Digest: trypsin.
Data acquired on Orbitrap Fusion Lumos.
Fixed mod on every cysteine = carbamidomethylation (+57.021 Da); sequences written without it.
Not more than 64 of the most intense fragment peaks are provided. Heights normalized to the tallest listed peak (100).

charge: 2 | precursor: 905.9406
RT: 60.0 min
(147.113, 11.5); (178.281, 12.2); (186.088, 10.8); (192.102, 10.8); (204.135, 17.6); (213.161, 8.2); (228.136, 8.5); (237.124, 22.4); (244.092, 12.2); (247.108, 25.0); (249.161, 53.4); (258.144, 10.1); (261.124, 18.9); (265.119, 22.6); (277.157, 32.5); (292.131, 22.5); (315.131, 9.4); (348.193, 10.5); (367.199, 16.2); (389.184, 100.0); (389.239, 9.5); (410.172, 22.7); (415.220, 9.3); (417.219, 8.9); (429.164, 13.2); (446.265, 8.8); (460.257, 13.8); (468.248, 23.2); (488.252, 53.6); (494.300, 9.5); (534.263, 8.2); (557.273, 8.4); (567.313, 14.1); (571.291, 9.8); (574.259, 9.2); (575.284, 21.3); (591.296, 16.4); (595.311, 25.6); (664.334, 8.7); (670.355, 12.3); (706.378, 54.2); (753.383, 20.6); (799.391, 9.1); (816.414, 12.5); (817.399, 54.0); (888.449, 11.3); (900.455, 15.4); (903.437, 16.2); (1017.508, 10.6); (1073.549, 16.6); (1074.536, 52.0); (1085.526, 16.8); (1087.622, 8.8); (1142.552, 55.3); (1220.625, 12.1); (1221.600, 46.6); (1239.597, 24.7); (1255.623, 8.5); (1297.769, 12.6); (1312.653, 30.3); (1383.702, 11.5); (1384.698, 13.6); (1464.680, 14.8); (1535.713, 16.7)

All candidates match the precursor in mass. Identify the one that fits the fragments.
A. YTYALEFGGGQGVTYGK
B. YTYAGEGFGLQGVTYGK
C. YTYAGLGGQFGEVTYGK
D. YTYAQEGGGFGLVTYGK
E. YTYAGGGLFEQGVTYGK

C, YTYAGLGGQFGEVTYGK.

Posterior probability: 99%
Peak assignments: y1 147.11 | y2 204.14 | GLG internal 228.14 | a2 237.12 | b2-H2O 247.11 | b2 265.12 | YAG internal 292.13 | y3 367.20 | b3-H2O 410.17 | y4 468.25 | y10-H2O 2+ 534.26 | y5 567.31 | y7 753.38 | y8 900.46 | y10 1085.53 | y11 1142.55 | y12 1255.62 | y13 1312.65 | y14 1383.70 | y14 iso1 1384.70